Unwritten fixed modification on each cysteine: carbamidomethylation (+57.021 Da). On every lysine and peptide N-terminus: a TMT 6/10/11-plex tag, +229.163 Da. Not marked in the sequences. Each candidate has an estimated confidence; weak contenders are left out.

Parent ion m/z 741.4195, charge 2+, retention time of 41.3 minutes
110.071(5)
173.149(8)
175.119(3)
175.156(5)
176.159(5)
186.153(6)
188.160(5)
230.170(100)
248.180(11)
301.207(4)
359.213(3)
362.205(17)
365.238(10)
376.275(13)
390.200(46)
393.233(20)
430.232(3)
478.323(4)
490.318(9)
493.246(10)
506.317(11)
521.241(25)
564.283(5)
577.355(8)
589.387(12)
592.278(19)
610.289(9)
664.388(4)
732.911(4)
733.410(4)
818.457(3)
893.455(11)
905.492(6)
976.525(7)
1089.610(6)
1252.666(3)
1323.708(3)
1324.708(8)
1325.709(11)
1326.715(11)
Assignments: {"376.28": "y1 +K", "490.32": "y2 +N", "589.39": "y3 +V", "818.46": "y5 +ND", "905.49": "y6 +S", "976.53": "y7 +A", "1089.61": "y8 +L", "393.23": "b1 +Y", "506.32": "b2 +L", "577.36": "b3 +A", "664.39": "b4 +S", "893.46": "b6 +ND", "365.24": "a1", "478.32": "a2", "732.91": "precursor-NH3++", "230.17": "tag ion", "733.41": "precursor-NH3++ 13C"}
Proposed peptide: YLASNDVNK
ID confidence: 99%
Molecular formula: C60[13C]8H110N14[15N]2O20
Calculated mass: 1480.8291 Da
Error: -3.2 ppm
Bonds covered: 7 of 8
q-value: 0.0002
Taxon: Oreochromis niloticus
Precursor neutral mass: 1480.824 Da

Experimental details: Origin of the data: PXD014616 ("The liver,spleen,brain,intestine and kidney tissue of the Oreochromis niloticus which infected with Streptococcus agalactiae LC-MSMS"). This one is from Oreochromis niloticus niloticus. Recorded for this sample: fraction: 10. Protease for the digest: trypsin. The mass spectrometer used was Q Exactive, with HCD as the fragmentation method.